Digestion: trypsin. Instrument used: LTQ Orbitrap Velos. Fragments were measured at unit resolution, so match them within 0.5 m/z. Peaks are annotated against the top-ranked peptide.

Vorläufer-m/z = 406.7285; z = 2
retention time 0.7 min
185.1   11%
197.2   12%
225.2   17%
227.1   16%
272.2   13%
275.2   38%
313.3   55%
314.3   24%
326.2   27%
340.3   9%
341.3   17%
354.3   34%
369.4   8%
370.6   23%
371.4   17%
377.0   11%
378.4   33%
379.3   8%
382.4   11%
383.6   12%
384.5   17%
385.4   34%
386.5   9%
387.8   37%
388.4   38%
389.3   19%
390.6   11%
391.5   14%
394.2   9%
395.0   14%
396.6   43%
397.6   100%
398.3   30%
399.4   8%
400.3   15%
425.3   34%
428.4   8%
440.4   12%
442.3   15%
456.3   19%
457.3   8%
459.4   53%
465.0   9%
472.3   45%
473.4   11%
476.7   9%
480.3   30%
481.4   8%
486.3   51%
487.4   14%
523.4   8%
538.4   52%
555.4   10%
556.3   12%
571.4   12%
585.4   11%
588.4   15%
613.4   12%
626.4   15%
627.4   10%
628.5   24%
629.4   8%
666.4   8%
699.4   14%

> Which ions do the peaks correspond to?
197.2 -> a2 | 225.2 -> b2 | 275.2 -> y2 | 326.2 -> a3 | 354.3 -> b3 | 388.4 -> y3 | 397.6 -> p-H2O++ | 425.3 -> b4 | 442.3 -> y4-NH3 | 459.4 -> y4 | 538.4 -> b5 | 571.4 -> y5-NH3 | 588.4 -> y5 | 666.4 -> b6

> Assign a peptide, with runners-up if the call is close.
[Gln->pyro-Glu]-QIEALQK, probability 0.95

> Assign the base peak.
The signal at m/z 397.6 corresponds to p-H2O++, namely the whole peptide after loss of water.

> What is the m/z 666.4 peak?
The peak at m/z 666.4 is assigned to b6, which represents the first 6 residues (QIEALQ), charge 1+.

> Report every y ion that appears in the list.
y2, y3, y4 and y5.

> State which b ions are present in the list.
b2, b3, b4, b5 and b6.